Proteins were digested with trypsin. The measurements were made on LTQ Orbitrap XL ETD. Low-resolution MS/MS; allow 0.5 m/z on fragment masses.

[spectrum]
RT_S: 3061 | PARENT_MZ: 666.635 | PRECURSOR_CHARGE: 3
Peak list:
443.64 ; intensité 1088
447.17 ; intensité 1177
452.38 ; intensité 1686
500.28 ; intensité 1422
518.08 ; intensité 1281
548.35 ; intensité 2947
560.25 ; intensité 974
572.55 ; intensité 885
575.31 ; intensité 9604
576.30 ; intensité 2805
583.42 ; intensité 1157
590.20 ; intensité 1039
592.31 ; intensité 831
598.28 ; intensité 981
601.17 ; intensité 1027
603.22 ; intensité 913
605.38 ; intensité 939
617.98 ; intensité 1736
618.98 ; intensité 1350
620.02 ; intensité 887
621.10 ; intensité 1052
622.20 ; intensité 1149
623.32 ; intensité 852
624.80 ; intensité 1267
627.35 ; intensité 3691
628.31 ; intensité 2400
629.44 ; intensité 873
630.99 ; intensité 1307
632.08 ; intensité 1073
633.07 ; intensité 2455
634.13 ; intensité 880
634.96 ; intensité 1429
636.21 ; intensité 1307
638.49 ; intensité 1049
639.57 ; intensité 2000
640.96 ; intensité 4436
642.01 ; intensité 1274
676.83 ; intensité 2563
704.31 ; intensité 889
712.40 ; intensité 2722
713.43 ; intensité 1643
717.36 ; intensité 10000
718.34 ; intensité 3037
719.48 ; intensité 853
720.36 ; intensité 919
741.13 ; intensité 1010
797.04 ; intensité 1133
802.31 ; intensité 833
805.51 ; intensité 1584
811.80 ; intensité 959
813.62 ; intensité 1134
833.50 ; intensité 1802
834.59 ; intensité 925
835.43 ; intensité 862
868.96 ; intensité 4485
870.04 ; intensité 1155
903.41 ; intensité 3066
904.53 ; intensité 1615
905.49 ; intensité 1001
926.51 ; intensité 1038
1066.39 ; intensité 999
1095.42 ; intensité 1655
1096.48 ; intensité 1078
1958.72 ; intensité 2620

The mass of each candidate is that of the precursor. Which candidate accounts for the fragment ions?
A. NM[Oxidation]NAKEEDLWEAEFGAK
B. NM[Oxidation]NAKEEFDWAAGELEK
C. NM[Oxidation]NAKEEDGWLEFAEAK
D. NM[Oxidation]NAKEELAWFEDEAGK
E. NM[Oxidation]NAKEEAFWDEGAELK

NM[Oxidation]NAKEEFDWAAGELEK, labeled B. Matched b and y ions by option: 10 for A, 19 for B, 10 for C, 9 for D and 16 for E.

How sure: 99%
Ions assigned:
447.17 b4
452.38 y8 2+
500.28 y4-H2O
548.35 b9 2+
575.31 y5
576.30 y5 isotope
583.42 y10 2+
640.96 b10 2+
676.83 b11 2+
704.31 b6
712.40 b12 2+ or y12 2+
717.36 y7
718.34 y7 isotope
741.13 b13 2+
805.51 b14 2+
811.80 y14 2+
868.96 y15 2+
903.41 y8
904.53 y8 isotope
926.51 b16 2+
1095.42 b9
1096.48 b9 isotope